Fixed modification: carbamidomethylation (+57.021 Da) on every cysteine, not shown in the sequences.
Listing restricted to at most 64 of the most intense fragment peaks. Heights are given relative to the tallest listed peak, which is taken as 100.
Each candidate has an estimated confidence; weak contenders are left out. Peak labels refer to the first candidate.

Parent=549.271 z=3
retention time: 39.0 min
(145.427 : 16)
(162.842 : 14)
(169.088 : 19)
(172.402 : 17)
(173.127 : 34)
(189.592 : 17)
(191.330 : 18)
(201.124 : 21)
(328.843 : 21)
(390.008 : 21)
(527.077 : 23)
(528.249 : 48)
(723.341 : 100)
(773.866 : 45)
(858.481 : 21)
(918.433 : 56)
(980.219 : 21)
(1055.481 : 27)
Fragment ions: 173.127 a2 | 201.124 b2 | 528.249 y9 2+ | 723.341 y13 2+ | 773.866 y14 2+ | 918.433 y8 | 1055.481 y9
Suggested sequence: VTYGGIHGAYYTSTR
Confidence: strong
Lower-ranked matches: n/a
Mods: none; Theoretical neutral mass: 1644.7896 Da; Cleavages seen: 4 of 14; Stretches of unproven order: Y3-I6, G8-R15

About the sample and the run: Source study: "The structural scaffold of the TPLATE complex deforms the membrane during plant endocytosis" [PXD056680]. Organism: Arabidopsis thaliana. Cleavage enzyme: trypsin.